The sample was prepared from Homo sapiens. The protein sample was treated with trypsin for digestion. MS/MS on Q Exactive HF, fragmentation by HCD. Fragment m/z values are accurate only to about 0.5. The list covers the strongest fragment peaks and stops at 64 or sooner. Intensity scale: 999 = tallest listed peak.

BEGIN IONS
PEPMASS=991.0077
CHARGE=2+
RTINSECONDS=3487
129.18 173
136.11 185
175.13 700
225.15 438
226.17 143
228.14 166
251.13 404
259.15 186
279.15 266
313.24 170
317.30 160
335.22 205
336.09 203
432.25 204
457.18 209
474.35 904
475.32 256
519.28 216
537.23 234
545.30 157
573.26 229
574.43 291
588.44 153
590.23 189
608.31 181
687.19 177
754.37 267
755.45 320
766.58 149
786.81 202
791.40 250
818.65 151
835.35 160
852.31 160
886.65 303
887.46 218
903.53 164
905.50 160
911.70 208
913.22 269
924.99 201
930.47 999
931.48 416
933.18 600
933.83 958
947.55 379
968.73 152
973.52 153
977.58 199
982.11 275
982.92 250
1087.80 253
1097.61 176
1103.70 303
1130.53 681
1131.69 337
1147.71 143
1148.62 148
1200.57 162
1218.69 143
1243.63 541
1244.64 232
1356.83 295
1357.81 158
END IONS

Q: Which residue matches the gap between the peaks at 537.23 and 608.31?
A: The observed gap, 71.08, agrees with the residue mass of alanine (A), 71.04.

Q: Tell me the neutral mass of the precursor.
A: A neutral mass of 1980.001 Da follows from (m/z − 1.00728) × 2.

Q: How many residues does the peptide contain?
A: A total of 18 residues.

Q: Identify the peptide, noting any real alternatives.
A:
* DYGNSALLSLPGYRPTTR 0.99

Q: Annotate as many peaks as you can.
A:
136.11,immonium Y
175.13,y1+
251.13,a2+
259.15,y2-NH3+
279.15,b2+
432.25,b4-H2O+
474.35,y4+
475.32,y4+ isotope
519.28,b5-H2O+
537.23,b5+
574.43,y10++
590.23,b6-H2O+
608.31,b6+
766.58,y14++
852.31,y16++
903.53,b9-H2O+
933.83,y17++
947.55,y8+
982.11,p-H2O++
1147.71,y10+
1356.83,y12-NH3+
1357.81,y12-NH3+ isotope

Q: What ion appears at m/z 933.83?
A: Peak m/z 933.83 -> y17++: the last 17 residues (YGNSALLSLPGYRPTTR), charge 2+.

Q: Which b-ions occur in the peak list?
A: b2, b5 and b6.

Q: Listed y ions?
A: y1, y4, y8, y10, y14, y16 and y17.

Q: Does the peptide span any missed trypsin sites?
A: The peptide contains none.